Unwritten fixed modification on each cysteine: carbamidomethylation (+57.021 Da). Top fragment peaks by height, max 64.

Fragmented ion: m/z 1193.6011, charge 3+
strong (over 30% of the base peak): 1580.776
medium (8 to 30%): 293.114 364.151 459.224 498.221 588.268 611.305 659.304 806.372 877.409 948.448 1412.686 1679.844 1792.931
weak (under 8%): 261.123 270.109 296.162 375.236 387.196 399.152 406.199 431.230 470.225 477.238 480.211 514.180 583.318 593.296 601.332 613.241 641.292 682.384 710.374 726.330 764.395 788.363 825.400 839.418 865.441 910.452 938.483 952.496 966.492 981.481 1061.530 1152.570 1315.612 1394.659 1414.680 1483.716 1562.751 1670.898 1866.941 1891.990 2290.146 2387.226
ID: [-17.0265]-QAIYEAFAAILDPGDEVIVPAPYWTTYPESIR (0.99)
Elemental formula: C169H244N36O50
Calculated mass: 3577.7657 Da
Matched intensity: 84%
Bond coverage: 21 of 31
Protein match: Aminotransferase (SRIMR7_22210, A0ABY3Z8T3)
Residues: 117-148
Precursor neutral mass: 3577.781 Da
Order not shown by the fragments: Q1-I3, L11-D12, P13-E16, P22-Y23, P28-E29, S30-R32
Ions assigned: 261.12 internal PY, 270.11 internal DPG, 293.11 internal YE, 296.16 b3, 364.15 internal YEA, 375.24 y3, 399.15 internal PGDE, 406.20 internal IYE, 431.23 a4, 459.22 b4, 477.24 internal AIYE, 498.22 internal PGDEV, 583.32 y5-H2O, 588.27 b5, 601.33 y5, 611.31 internal PGDEVI, 641.29 b6-H2O, 659.30 b6, 764.40 y6, 788.36 b7-H2O, 806.37 b7, 865.44 y7, 877.41 b8, 948.45 b9, 966.49 y8, 1061.53 b10, 1152.57 y9, 1412.69 y11, 1483.72 y12, 1580.78 y13, 1679.84 y14, 1792.93 y15, 1891.99 y16, 2290.15 y20

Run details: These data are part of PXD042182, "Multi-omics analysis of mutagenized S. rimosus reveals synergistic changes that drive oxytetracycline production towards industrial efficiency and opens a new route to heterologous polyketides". The biological material was derived from Streptomyces rimosus subsp. rimosus. Experimental condition: material: cells. Proteolysis was carried out with trypsin. Source instrument: Q Exactive HF. The software merged each recognised isotope cluster into one peak at charge 1.